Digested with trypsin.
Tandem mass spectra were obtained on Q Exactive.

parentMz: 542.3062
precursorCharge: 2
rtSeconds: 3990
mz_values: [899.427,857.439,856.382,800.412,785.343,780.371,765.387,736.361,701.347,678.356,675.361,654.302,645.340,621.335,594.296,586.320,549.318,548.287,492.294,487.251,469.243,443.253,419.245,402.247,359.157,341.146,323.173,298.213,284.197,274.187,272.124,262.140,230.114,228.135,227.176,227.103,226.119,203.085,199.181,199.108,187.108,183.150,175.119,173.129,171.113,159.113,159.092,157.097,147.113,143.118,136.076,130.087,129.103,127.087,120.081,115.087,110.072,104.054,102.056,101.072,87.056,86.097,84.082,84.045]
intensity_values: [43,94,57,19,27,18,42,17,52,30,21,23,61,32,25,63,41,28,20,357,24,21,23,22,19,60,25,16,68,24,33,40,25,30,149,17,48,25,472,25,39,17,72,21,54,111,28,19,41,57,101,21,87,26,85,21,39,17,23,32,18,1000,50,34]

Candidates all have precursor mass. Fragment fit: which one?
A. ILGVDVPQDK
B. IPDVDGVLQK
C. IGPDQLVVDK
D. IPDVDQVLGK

A

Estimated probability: 99%
Fragment ions:
86.097 → immonium L/I
199.181 → a2
487.251 → y4
227.176 → b2
857.439 → y8
129.103 → y1-H2O
284.197 → b3
586.320 → y5
341.146 → int(PQD)
143.118 → int(LG-CO)
171.113 → int(LG)
701.347 → y6
84.082 → immonium K-NH3
226.119 → int(PQ)
147.113 → y1
262.140 → y2
84.045 → immonium Q-NH3
272.124 → int(GVD)
101.072 → immonium Q
469.243 → y4-H2O
130.087 → y1-NH3
157.097 → int(GV)
800.412 → y7